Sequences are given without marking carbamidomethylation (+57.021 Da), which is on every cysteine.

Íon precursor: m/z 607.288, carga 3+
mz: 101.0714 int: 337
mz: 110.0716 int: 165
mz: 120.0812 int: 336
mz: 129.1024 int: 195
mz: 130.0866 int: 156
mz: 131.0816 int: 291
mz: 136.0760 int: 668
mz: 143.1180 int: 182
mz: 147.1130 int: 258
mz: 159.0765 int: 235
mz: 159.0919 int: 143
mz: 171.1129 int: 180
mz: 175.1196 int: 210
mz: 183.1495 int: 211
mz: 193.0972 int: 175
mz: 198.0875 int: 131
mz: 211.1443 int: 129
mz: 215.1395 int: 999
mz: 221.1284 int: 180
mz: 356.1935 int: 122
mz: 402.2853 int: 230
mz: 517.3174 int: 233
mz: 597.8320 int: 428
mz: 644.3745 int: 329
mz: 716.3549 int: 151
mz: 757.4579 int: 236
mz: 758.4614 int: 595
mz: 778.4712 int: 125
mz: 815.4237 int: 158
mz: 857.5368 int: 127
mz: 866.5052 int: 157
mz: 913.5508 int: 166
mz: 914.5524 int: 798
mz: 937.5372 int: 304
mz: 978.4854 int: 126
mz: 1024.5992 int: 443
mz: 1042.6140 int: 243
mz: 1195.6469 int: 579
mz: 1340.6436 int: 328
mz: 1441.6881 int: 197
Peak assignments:
m/z 110.0716: Imm-H
m/z 120.0812: Imm-F
m/z 129.1024: y1-H2O
m/z 130.0866: y1-NH3
m/z 131.0816: a2
m/z 136.0760: Imm-Y
m/z 147.1130: y1
m/z 159.0765: b2
m/z 159.0919: Imm-W
m/z 198.0875: b3-H2O
m/z 716.3549: y5
m/z 1340.6436: y10
m/z 1441.6881: y11
Best candidate: ASGYTFNSYIM(+15.99)HWVK
ID confidence: 90%
Other candidates: none
Modifications: oxidation on M11; Formula: C85H118N20O23S; Share of listed intensity explained: 29%; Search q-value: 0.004; Source protein: Igh protein (Igh, Q6PJB2); Location: 43-57; Protein's organism: Mus musculus

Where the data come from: Biological source: Mus musculus. Conditions of this sample: material: testis; genotype: wild type; treatment: anti-DNALI1 immunoprecipitation; extract: anti-DNALI1 immunoprecipitate; method: Orbitrap Fusion HCD DDA. Proteins were digested with trypsin. Fragment m/z values are singly charged equivalents where a charge could be assigned, and as recorded otherwise.